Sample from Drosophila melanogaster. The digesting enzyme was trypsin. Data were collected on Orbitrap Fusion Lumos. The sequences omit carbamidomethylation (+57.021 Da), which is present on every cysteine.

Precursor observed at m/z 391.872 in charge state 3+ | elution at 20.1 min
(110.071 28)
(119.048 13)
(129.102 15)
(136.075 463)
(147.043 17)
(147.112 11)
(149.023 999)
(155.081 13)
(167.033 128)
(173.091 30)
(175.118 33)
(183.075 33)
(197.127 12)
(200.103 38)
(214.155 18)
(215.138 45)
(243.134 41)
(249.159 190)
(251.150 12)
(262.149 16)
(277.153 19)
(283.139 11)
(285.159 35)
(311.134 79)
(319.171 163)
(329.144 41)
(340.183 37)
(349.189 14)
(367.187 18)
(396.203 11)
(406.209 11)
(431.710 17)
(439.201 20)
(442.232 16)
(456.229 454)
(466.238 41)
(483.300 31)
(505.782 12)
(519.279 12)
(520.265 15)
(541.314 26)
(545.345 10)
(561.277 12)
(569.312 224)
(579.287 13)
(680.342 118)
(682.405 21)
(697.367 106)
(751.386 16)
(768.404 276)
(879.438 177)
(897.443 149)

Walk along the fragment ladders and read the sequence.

Precursor: m/z 391.872; charge: 3+; neutral mass: 1172.594 Da.

Start at 19.018 (water plus a proton) and follow the y series from the C-terminus:
y1 175.118: +156.100 = R
y2 262.149: +87.031 = S
y3 319.171: +57.022 = G
y4 456.229: +137.058 = H
y5 569.312: +113.083 = L/I
y6 697.367: +128.055 = Q
y7 768.404: +71.037 = A
y8 897.443: +129.039 = E
Remaining mass between the last y ion and MH+: 276.16 = tentatively L/I + Y, order unknown

Combined: <276.16>EAQLHGSR. These steps give only the mass of each gap. Read L as L or I.

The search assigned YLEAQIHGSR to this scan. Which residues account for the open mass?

YL accounts for the 276.16 gap (calc. 276.147).
Calculated mass 1172.594 Da; observed 1172.594 Da.

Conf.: almost certain
Peak annotations:
m/z 110.07: Imm-H
m/z 136.08: Imm-Y
m/z 175.12: y1
m/z 200.10: AQ internal
m/z 215.14: LE-CO internal
m/z 243.13: LE internal
m/z 249.16: a2
m/z 251.15: IH internal
m/z 262.15: y2
m/z 277.15: b2
m/z 285.16: y5++
m/z 311.13: EAQ-H2O internal
m/z 319.17: y3
m/z 329.14: EAQ internal
m/z 340.18: y6-H2O++
m/z 349.19: y6++
m/z 439.20: y4-NH3
m/z 456.23: y4
m/z 569.31: y5
m/z 680.34: y6-NH3
m/z 697.37: y6
m/z 751.39: y7-NH3
m/z 768.40: y7
m/z 879.44: y8-H2O
m/z 897.44: y8